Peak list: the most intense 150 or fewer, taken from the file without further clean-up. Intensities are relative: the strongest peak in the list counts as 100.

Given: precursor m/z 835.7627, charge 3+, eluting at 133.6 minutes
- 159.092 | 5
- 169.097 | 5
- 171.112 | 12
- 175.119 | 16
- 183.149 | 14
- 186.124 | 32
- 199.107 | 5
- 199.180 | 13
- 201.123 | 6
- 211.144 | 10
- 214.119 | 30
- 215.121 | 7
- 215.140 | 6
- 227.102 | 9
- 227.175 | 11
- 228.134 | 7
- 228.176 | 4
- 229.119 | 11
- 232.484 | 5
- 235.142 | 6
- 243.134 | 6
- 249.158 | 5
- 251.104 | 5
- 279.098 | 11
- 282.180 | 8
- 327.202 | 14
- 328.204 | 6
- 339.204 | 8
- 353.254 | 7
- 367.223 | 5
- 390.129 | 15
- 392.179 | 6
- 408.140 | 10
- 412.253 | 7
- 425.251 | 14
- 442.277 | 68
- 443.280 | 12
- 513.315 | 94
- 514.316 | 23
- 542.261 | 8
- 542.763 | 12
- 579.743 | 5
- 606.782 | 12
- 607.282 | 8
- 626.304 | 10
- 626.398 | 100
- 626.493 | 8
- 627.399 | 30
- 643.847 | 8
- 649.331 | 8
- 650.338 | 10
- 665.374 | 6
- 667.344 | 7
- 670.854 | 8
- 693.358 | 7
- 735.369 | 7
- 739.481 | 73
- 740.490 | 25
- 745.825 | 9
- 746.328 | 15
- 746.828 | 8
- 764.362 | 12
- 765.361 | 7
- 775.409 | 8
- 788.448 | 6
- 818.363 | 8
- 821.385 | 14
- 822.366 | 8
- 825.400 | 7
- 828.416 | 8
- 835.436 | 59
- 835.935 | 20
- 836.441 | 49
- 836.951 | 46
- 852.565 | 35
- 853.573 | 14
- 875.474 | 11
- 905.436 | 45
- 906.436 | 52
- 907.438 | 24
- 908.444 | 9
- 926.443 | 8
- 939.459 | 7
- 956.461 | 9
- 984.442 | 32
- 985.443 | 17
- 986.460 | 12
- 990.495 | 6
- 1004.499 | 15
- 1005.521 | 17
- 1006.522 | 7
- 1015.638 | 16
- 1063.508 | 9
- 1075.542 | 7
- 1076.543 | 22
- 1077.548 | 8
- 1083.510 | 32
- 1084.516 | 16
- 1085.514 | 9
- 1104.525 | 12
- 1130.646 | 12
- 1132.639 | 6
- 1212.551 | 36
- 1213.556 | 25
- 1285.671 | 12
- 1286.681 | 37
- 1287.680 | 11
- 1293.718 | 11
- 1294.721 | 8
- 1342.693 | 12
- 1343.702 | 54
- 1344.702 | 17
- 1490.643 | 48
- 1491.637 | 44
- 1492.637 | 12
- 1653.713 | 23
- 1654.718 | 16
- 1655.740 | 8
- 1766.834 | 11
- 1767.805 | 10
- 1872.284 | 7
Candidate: RVYTEDGYVEYDYLILAPGIR
Match probability: 99%
Mods: none; Monoisotopic mass: 2504.2587 Da; Bond coverage: 14 of 20; Protein match: Flavocytochrome C sulfide dehydrogenase (dhsU, O66598); Location: 127-147; Protein's organism: Aquifex aeolicus; Precursor neutral mass: 2504.266 Da; Order taken from the database: R1-E5, P18-I20
Labelled peaks: internal-AP = 169.10, internal-GI = 171.11, y1 = 175.12, internal-LI-CO = 199.18, internal-VE-CO = 201.12, internal-LI = 227.18, internal-VE = 229.12, internal-YD-CO = 251.10, internal-YD = 279.10, internal-LAP = 282.18, internal-LAPG = 339.20, internal-EYD-H2O = 390.13, internal-YVE = 392.18, internal-EYD = 408.14, y4-NH3 = 425.25, y4 = 442.28, y4 iso1 = 443.28, y5 = 513.32, y5 iso1 = 514.32, b9²⁺ = 542.26, b10²⁺ = 606.78, b10²⁺ iso1 = 607.28, y6 = 626.40, y6 iso1 = 627.40, b5 = 649.33, y7 = 739.48, y7 iso1 = 740.49, b12²⁺ = 745.83, b12²⁺ iso1 = 746.33, b12²⁺ iso2 = 746.83, b6 = 764.36, b6 iso1 = 765.36, b7 = 821.39, y8 = 852.57, y8 iso1 = 853.57, b8 = 984.44, b8 iso1 = 985.44, y9 = 1015.64, b9 = 1083.51, b9 iso1 = 1084.52, b9 iso2 = 1085.51, y10 = 1130.65, b10 = 1212.55, b10 iso1 = 1213.56, y11 = 1293.72, y11 iso1 = 1294.72, b12 = 1490.64, b12 iso1 = 1491.64, b12 iso2 = 1492.64, b13 = 1653.71, b13 iso1 = 1654.72
Likely also present: NVLGPIAVPDEIEFR, 2+, precursor 834.95. Ions: b2 = 214.12, b3 = 327.20, y5 = 693.36, y7 = 905.44, y8 = 1004.50, y9 = 1075.54, y11 = 1285.67, y12 = 1342.69

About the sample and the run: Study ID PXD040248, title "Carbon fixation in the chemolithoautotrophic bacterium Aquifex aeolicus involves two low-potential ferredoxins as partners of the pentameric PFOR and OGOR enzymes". Source species: Aquifex aeolicus. Conditions of this sample: strain: VF5; material: cells; medium: SME mineral medium with H2/CO2 and thiosulfate; time: late exponential phase; extract: soluble fraction. Proteins were proteolysed with trypsin. Instrument: Q Exactive (fragmentation by HCD).